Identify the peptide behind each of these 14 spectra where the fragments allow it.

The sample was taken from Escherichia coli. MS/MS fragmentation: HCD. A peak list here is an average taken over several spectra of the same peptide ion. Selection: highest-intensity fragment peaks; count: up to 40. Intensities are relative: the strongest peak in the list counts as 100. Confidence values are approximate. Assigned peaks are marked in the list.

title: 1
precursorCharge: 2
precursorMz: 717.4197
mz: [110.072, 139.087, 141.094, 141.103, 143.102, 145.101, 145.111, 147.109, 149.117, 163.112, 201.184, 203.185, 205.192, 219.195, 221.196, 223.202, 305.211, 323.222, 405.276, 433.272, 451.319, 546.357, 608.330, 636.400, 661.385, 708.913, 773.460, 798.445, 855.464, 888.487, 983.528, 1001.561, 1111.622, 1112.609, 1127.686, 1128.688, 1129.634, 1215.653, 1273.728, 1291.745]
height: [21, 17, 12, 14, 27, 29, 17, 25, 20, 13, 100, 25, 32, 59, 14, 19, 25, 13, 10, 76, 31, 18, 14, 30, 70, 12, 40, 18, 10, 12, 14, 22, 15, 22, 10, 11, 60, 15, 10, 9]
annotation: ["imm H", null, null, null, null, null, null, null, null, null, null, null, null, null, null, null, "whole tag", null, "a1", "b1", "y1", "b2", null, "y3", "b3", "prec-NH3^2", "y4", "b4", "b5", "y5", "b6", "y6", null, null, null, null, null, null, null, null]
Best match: (itraq8)-QLDHGQK(itraq8), 99%
Modified residues: an iTRAQ 8-plex tag on the N-terminus and an iTRAQ 8-plex tag on K7
Cleavages seen: 6 of 6
Organism: Escherichia coli
Residues whose order the peaks leave open: none

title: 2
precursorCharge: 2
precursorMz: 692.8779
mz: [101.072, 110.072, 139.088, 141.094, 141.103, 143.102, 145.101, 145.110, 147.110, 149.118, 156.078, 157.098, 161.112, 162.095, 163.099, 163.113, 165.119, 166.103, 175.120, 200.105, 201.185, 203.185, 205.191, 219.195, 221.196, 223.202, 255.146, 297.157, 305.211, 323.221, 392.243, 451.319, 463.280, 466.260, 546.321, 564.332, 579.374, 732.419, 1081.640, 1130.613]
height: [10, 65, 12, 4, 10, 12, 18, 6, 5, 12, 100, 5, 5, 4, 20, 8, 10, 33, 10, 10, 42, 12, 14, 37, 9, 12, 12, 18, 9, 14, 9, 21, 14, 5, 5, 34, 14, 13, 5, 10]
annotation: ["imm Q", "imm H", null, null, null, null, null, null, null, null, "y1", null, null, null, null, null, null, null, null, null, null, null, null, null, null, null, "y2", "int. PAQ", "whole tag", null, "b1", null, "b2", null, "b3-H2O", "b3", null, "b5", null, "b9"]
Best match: (itraq8)-SATPAQAQAVH, 99%
Modified residues: an iTRAQ 8-plex tag on the N-terminus
Cleavages seen: 6 of 10
Organism: Escherichia coli
Residues whose order the peaks leave open: P4-A5, Q6-A9

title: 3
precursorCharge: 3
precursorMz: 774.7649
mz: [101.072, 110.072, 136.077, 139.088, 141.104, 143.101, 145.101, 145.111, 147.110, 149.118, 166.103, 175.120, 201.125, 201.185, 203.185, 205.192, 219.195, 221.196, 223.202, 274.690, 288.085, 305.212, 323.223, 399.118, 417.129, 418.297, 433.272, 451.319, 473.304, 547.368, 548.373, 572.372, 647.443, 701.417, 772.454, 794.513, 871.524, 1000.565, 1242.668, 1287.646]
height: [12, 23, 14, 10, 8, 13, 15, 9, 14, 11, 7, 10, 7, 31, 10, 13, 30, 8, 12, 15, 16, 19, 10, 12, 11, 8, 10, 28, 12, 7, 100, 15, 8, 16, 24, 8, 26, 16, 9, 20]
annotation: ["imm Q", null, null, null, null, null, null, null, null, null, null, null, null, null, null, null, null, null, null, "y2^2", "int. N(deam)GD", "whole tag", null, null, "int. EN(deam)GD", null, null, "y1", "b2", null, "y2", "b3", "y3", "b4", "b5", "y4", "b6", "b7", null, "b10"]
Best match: (itraq8)-PAVEAVEN(deam)GDIQFVPK(itraq8), 99%
Modified residues: an iTRAQ 8-plex tag on the N-terminus, deamidation on N8 and an iTRAQ 8-plex tag on K16
Cleavages seen: 11 of 15
Organism: Escherichia coli
Residues whose order the peaks leave open: P1-A2, N8-D10, I11-Q12

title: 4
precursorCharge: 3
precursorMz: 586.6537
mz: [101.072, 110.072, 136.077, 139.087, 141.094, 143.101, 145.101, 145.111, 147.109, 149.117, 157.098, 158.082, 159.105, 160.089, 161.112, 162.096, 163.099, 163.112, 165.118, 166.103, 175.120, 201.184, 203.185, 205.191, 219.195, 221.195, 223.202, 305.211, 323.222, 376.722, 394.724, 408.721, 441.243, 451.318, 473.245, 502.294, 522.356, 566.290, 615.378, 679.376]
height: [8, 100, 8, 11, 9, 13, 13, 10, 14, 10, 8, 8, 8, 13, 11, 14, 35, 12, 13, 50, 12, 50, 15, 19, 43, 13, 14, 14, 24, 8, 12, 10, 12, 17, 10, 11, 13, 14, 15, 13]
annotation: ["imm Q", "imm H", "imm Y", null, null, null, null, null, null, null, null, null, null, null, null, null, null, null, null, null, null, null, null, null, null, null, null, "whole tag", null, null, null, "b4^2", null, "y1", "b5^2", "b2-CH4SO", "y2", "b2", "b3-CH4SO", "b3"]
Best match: (itraq8)-M(ox)NLHEYQAK(itraq8), 99%
Modified residues: an iTRAQ 8-plex tag on the N-terminus, oxidation on M1 and an iTRAQ 8-plex tag on K9
Cleavages seen: 6 of 8
Organism: Escherichia coli
Residues whose order the peaks leave open: M1-N2, Y6-Q7

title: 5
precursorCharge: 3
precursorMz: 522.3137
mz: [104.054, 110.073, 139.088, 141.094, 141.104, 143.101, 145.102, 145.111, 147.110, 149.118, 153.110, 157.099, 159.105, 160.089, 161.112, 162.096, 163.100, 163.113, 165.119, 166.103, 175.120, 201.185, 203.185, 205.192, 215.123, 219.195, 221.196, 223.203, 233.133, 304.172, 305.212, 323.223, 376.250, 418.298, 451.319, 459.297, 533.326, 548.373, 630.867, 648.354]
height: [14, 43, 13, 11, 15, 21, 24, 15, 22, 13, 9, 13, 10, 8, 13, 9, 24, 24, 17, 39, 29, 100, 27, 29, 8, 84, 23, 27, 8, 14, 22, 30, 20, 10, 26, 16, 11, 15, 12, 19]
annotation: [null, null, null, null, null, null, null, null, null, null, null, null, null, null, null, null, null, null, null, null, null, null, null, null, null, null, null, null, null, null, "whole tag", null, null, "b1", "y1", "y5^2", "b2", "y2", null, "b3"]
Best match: (itraq8)-LDDVNRPK(itraq8), 90%
Modified residues: an iTRAQ 8-plex tag on the N-terminus and an iTRAQ 8-plex tag on K8
Cleavages seen: 5 of 7
Organism: Escherichia coli
Residues whose order the peaks leave open: V4-R6

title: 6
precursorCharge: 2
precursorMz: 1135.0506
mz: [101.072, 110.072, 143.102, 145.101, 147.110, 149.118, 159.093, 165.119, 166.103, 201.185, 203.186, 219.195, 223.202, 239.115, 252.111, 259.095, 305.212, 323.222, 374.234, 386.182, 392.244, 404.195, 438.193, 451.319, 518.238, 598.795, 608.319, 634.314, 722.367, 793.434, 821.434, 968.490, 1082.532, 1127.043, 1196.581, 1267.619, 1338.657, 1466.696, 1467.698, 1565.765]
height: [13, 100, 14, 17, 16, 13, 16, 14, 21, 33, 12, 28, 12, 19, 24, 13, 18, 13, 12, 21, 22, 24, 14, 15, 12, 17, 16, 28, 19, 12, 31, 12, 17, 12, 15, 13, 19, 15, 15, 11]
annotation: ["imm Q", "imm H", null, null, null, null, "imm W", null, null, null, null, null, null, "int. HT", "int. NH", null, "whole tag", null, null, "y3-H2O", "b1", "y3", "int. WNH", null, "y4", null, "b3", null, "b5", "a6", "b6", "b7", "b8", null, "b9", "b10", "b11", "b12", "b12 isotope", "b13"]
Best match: (itraq8)-SSEGGVFNNAAQVWNHTF, 99%
Modified residues: an iTRAQ 8-plex tag on the N-terminus
Cleavages seen: 13 of 17
Organism: Escherichia coli
Residues whose order the peaks leave open: S2-E3, H16-F18

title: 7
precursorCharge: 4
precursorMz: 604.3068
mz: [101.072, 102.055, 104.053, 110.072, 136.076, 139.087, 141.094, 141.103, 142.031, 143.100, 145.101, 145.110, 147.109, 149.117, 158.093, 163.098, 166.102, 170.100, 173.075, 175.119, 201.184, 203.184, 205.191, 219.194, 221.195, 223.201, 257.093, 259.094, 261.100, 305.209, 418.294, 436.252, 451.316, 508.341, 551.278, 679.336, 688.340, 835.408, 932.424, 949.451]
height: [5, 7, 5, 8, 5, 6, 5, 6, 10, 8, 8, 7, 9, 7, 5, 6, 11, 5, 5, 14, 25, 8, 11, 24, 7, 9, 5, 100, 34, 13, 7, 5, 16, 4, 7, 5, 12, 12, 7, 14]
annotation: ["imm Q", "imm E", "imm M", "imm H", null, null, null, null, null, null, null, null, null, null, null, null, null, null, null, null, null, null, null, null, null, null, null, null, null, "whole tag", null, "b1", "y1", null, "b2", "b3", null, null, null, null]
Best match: (itraq8)-MDQFEC(cam)INVADAHQK(itraq8), 90%
Modified residues: an iTRAQ 8-plex tag on the N-terminus, carbamidomethylation on C6 and an iTRAQ 8-plex tag on K15
Cleavages seen: 4 of 14
Organism: Escherichia coli
Residues whose order the peaks leave open: F4-Q14

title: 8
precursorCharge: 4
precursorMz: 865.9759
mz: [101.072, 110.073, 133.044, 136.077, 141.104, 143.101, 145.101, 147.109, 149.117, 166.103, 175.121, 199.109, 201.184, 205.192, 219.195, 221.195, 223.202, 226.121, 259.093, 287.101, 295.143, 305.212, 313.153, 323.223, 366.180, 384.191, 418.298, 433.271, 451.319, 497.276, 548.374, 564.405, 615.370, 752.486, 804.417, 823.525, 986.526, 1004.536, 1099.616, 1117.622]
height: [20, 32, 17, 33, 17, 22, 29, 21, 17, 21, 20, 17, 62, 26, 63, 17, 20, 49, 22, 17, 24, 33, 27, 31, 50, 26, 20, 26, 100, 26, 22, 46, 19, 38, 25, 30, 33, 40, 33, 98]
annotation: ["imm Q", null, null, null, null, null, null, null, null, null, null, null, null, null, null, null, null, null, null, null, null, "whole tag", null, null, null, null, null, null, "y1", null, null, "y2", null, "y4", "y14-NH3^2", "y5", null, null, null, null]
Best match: (itraq8)-Q(pyro)AQGEISIPQSALIIGGGDVAMDVASTLK(itraq8), 60%

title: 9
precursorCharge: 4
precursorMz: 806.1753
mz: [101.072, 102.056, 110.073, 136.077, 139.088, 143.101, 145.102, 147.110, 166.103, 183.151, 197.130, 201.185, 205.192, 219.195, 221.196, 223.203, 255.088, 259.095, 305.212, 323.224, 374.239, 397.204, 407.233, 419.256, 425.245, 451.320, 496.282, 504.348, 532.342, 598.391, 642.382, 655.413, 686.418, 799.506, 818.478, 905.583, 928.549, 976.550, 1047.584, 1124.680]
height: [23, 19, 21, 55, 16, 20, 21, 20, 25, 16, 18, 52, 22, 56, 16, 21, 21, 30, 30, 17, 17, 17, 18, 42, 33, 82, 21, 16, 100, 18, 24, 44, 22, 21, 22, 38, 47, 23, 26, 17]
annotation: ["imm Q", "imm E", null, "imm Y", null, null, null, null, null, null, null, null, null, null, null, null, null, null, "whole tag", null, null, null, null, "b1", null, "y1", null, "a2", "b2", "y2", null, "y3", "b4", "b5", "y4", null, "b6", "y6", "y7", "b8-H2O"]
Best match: (itraq8)-NIPGLELTVLDSQC(cam)C(cam)GIAGTYGFK(itraq8), 90%
Modified residues: an iTRAQ 8-plex tag on the N-terminus, carbamidomethylation on C14, carbamidomethylation on C15 and an iTRAQ 8-plex tag on K24
Cleavages seen: 11 of 23
Organism: Escherichia coli
Residues whose order the peaks leave open: P3-G4, L7-I17, G19-T20

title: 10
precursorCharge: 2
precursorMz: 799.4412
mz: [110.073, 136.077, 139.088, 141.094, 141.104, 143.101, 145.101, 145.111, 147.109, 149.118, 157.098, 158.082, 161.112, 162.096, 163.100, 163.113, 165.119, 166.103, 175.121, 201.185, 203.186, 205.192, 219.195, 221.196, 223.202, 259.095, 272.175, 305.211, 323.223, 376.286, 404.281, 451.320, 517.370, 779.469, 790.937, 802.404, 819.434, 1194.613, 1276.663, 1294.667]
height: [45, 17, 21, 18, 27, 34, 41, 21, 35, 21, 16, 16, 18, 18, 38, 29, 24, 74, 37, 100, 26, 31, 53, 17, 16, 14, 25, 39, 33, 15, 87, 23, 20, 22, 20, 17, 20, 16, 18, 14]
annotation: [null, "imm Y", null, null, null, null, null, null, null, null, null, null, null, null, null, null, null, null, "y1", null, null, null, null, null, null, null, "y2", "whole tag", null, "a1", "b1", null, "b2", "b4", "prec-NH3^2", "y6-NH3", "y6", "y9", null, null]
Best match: (itraq8)-VIFDNNYRPR, 99%
Modified residues: an iTRAQ 8-plex tag on the N-terminus
Cleavages seen: 5 of 9
Organism: Escherichia coli
Residues whose order the peaks leave open: F3-D4, N5-R8

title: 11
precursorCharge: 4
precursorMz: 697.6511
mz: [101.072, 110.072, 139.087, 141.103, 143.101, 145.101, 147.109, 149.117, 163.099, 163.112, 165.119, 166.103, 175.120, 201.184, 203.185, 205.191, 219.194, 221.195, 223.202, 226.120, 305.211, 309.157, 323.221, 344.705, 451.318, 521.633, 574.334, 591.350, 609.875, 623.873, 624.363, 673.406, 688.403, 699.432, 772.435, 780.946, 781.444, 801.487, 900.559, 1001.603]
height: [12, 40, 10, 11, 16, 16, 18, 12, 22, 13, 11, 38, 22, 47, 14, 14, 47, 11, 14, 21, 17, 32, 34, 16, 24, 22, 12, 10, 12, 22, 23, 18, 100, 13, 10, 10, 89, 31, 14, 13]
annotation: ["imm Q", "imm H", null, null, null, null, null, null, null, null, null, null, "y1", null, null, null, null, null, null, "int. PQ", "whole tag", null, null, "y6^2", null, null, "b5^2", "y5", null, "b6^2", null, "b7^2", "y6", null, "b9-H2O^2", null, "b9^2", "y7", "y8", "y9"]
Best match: (itraq8)-K(itraq8)HESGVVTDPQTVLPTTTLR, 99%
Modified residues: an iTRAQ 8-plex tag on the N-terminus and an iTRAQ 8-plex tag on K1
Cleavages seen: 10 of 19
Organism: Escherichia coli
Residues whose order the peaks leave open: K1-G5, T8-D9, P10-Q11, T16-L19

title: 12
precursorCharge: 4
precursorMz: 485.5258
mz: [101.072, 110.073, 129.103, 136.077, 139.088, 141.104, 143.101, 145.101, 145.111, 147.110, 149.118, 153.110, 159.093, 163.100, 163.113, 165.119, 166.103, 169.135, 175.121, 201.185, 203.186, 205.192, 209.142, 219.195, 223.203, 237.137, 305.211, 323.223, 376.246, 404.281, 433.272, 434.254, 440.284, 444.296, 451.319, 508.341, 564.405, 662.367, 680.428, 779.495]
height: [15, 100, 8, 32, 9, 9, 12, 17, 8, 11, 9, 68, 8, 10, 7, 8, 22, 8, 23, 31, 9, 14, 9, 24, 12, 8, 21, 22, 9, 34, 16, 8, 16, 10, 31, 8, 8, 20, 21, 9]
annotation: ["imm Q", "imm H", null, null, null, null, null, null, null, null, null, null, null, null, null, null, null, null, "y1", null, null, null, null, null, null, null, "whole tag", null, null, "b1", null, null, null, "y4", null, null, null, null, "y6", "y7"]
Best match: (itraq8)-VFQNTEHVHVVGLR, 90%
Modified residues: an iTRAQ 8-plex tag on the N-terminus
Cleavages seen: 5 of 13
Organism: Escherichia coli
Residues whose order the peaks leave open: F2-H7, H9-V10, V11-L13

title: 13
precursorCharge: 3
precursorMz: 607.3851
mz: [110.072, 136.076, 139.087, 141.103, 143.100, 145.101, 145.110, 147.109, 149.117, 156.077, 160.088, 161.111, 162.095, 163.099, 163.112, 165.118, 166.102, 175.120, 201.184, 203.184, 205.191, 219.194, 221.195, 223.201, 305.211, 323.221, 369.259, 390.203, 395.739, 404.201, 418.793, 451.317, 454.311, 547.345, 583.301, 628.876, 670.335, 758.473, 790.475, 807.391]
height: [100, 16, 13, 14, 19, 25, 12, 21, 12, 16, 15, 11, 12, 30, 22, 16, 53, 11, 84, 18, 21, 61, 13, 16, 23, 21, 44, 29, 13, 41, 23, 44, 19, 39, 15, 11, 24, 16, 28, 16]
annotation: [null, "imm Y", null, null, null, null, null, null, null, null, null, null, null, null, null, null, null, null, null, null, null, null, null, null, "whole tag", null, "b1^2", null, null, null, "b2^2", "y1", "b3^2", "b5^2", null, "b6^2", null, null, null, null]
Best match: (itraq8)-K(itraq8)VAADYLK(itraq8), 99%
Modified residues: an iTRAQ 8-plex tag on the N-terminus, an iTRAQ 8-plex tag on K1 and an iTRAQ 8-plex tag on K8
Cleavages seen: 6 of 7
Organism: Escherichia coli
Residues whose order the peaks leave open: A4-D5

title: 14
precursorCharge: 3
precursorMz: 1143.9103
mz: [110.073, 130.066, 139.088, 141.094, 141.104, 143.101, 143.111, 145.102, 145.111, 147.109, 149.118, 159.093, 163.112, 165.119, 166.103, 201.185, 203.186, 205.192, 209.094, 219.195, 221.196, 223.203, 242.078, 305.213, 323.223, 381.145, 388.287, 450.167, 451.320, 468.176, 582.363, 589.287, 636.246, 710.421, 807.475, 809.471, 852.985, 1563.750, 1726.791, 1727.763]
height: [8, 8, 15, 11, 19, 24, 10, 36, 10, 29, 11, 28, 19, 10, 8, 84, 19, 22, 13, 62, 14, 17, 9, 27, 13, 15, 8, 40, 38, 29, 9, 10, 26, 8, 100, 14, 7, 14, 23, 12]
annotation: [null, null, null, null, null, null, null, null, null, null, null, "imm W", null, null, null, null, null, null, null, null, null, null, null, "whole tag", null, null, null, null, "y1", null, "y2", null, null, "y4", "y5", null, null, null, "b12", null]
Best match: (itraq8)-Q(pyro)PDGSWVNYNYDWMFK(itraq8)PGAMK(itraq8), 90%
Modified residues: an iTRAQ 8-plex tag on the N-terminus, cyclisation to pyroglutamate on Q1, an iTRAQ 8-plex tag on K16 and an iTRAQ 8-plex tag on K21
Cleavages seen: 5 of 20
Organism: Escherichia coli
Residues whose order the peaks leave open: Q1-D12, W13-K16, G18-A19